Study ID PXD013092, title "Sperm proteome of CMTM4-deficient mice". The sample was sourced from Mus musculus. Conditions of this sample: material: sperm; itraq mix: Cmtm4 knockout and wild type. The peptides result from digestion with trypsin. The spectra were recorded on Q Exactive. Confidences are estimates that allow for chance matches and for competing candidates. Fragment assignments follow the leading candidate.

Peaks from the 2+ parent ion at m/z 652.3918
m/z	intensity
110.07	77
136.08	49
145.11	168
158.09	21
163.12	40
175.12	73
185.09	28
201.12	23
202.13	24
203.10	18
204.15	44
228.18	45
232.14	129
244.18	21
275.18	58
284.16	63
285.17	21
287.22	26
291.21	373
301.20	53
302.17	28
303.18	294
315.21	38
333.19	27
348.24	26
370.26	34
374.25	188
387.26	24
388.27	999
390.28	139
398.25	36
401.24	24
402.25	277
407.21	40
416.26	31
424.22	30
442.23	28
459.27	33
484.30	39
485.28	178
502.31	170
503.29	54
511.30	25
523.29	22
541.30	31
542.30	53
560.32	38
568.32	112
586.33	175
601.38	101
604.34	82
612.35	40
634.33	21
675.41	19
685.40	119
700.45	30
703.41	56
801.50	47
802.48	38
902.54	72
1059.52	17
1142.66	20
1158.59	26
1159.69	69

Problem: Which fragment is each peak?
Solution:
- y1, 291.21
- y2, 388.27
- y3, 502.31
- y4, 601.38
- y5, 700.45
- y6, 801.50
- y7, 902.54
- b1, 232.14
- b2, 303.18
- b3, 402.25
- b4, 503.29
- b5, 604.34
- b6, 703.41
- b7, 802.48
- y2-H2O, 370.26
- y3-H2O, 484.30
- b2-H2O, 285.17
- b4-H2O, 485.28
- b5-H2O, 586.33
- b6-H2O, 685.40
- a1, 204.15
- a2, 275.18
- a3, 374.25
- a6, 675.41
- internal TT-H2O, 185.09
- internal VT, 201.12
- internal TT, 203.10
- internal VTT-H2O, 284.16
- internal VTT, 302.17
- internal VTTV, 401.24
- cleaved tag, 145.11

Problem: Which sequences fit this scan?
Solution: (+144.10)-SAVTTVVNPK(+144.10), probability 99%

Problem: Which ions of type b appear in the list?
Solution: b1, b2, b3, b4, b5, b6 and b7.